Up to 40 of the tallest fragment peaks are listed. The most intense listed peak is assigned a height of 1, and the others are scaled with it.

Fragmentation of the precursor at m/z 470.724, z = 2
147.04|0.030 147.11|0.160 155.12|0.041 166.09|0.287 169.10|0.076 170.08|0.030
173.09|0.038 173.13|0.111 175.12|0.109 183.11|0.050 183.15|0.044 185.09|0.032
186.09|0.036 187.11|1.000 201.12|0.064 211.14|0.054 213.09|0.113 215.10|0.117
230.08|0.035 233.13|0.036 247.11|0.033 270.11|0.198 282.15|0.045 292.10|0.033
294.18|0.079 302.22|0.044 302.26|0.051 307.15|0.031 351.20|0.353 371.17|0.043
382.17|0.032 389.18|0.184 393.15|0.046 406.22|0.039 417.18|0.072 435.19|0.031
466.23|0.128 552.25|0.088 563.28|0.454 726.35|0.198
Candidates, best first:
  DVYPDGFK (confidence 0.99)
Molecular formula: C44H61N9O14 | Calculated monoisotopic mass: 939.4338 Da | Explained intensity: 64% | Cleavages seen: 6 of 7 | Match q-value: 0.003 | Species: Homo sapiens | Measured neutral mass: 939.433 Da
Identified fragments: 147.11 (y1 +K), 294.18 (y2 +F), 351.20 (y3 +G), 466.23 (y4 +D), 563.28 (y5 +P), 282.15 (y5²⁺), 726.35 (y6 +Y), 215.10 (b2 +DV), 187.11 (a2), 185.09 (int PD-CO), 213.09 (int PD), 270.11 (int PDG), 417.18 (int PDGF)

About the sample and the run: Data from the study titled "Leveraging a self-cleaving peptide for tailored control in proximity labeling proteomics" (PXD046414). The sample was obtained from Homo sapiens. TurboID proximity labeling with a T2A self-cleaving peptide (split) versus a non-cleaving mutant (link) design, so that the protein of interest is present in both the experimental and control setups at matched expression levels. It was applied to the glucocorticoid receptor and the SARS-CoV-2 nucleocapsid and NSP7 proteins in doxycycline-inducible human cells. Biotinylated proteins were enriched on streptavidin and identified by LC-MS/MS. Conditions of this sample: material: cells; extract: streptavidin pull-down of biotinylated proteins. The proteins underwent trypsin digestion. The experiment used Q Exactive HF as its mass spectrometer. Multiply charged fragments may be listed at their singly charged m/z, since the data were charge-deconvoluted.